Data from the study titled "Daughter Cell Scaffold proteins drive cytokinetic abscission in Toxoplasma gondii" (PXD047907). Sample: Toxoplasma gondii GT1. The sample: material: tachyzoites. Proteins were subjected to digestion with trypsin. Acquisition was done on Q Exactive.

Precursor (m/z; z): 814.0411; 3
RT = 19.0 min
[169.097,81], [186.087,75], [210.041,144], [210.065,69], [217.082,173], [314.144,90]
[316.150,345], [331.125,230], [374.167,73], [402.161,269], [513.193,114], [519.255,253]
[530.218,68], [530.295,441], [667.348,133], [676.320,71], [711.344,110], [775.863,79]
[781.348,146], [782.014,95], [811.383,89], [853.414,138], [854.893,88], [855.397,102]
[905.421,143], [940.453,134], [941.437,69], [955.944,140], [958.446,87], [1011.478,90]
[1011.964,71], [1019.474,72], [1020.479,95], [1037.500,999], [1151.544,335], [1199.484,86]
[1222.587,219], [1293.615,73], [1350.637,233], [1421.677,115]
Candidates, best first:
* TDNAQTTSAEAGAANPSGEHPSAGAK	0.99
PTMs: none | Theoretical neutral mass: 2439.0898 Da | Error: +4.8 ppm | Cleavages seen: 18 of 25 | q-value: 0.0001 | Protein match: Uncharacterized protein (TGGT1_258170, A0A125YG76) | Position in protein: 2-27 | Species: Toxoplasma gondii | Stretches of unproven order: T1-D2, G18-E19, P21-K26
Ion assignments: 186.087 internal-NA, 217.082 b2, 314.144 internal-NAQ, 331.125 b3, 374.167 a4, 402.161 b4, 513.193 b5-NH3, 519.255 y11^2, 530.218 b5, 530.295 y6, 667.348 y7, 711.344 y16^2, 775.863 y17^2, 811.383 y18^2, 853.414 y9, 854.893 y19^2, 855.397 y19^2+i, 905.421 y20^2, 940.453 y10, 955.944 y21^2, 1020.479 y11-NH3, 1037.500 y11, 1151.544 y12, 1222.587 y13, 1293.615 y14, 1350.637 y15, 1421.677 y16